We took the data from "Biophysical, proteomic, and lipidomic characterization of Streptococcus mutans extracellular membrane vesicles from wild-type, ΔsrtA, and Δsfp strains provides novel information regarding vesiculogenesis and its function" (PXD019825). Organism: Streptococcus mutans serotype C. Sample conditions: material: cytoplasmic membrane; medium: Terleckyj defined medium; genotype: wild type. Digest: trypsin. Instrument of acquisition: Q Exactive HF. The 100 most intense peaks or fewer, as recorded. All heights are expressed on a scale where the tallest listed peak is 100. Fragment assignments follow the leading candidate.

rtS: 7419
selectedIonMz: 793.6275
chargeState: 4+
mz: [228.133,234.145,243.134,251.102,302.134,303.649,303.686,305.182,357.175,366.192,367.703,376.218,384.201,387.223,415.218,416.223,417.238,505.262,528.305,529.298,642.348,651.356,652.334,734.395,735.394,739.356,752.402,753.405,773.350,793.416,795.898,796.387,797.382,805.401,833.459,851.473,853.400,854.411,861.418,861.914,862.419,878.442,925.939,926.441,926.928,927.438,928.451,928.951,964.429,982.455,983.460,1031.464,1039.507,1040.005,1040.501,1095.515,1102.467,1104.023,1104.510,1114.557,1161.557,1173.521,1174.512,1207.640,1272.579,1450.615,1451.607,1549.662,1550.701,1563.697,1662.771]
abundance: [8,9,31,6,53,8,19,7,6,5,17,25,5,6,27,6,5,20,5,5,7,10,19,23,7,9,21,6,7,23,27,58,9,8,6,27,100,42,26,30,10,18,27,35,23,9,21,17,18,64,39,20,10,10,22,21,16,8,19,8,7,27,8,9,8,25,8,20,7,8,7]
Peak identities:
228.133 internal IN
234.145 y2
243.134 internal EI
302.134 b3
305.182 y3
357.175 internal LEGG
376.218 y4
387.223 a4
415.218 b4
416.223 b4 isotope
505.262 y5
528.305 b5
642.348 b6
652.334 y6
739.356 y7
796.387 y8
805.401 b7
853.400 y9
964.429 y10-H2O
982.455 y10
983.460 y10 isotope
1039.507 y20-H2O 2+
1040.005 y20-H2O 2+ isotope
1040.501 y20-H2O 2+ 2nd isotope
1095.515 y11
1104.023 y21-H2O 2+
1104.510 y21-NH3 2+
Leading candidate: TAEIINYAAEEGLRMEGEVLEGGSFEAASK
ID confidence: 90%
PTMs: none | Formula: C136H215N35O50S | Theoretical neutral mass: 3170.5078 Da | Share of listed intensity explained: 48% | Organism: Streptococcus mutans